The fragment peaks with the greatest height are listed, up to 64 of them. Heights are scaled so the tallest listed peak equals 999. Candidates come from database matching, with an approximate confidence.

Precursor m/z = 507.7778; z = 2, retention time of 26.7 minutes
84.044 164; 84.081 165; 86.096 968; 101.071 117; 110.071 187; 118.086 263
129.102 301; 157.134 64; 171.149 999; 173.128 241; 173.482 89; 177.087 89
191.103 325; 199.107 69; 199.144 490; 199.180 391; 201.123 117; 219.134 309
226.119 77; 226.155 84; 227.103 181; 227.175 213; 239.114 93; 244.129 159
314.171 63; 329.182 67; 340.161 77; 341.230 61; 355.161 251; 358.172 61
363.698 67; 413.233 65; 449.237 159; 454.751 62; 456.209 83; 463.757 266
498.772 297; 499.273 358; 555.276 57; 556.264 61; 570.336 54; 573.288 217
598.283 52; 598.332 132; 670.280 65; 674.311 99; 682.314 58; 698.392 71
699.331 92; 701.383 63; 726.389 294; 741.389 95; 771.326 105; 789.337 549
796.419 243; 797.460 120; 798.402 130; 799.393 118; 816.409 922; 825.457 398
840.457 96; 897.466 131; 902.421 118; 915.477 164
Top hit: VVDKPEQTV
Probability: 99%
Modified residues: none; Calculated mass: 1013.5393 Da; Precursor mass error: +1.7 ppm; Intensity explained: 51%; Backbone bonds with an ion: 6 of 8; Protein match: Mitochondrial nucleoid-associated protein 1 (MTNAP1, Q9BSJ5); Position in protein: 82-90; Taxon: Homo sapiens; Measured neutral mass: 1013.541 Da
Assignments: 171.149 is a2 | 816.409 is y7 | 199.144 is b2 | 499.273 is parent-H2O++ isotope | 219.134 is y2 | 498.772 is parent-H2O++ | 118.086 is y1 | 355.161 is int. PEQ | 796.419 is b7 | 573.288 is y5 | 227.103 is int. PE | 84.081 is K-NH3 immonium | 84.044 is E-H2O immonium | 915.477 is y8 | 244.129 is int. DK | 449.237 is b8++ | 897.466 is b8 | 798.402 is y7-H2O | 101.071 is Q immonium | 201.123 is y2-H2O | 226.155 is int. KP | 456.209 is int. PEQT | 199.107 is int. PE-CO | 329.182 is y3-H2O | 701.383 is y6 | 314.171 is b3 | 556.264 is y5-NH3 | 555.276 is y5-H2O
Looks chimeric with: ILDSGATHTT (2+), giving 227.175 is b2 | 358.172 is y3 | 674.311 is y7 | 789.337 is y8 | 902.421 is y9

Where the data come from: The sample material stems from Homo sapiens. The sample: run type: fraction series; strain: SK-N-MC expressing HLA-A*02:01; material: cells; health: Ewing sarcoma; treatment: interferon gamma; dose: 100 IU/mL; time: 24 h; extract: HLA class I peptides (bb7.2 immunoprecipitation); fraction: 9. Which protease was used? None; the peptides were measured undigested. Spectra from Orbitrap Fusion, fragmentation method HCD.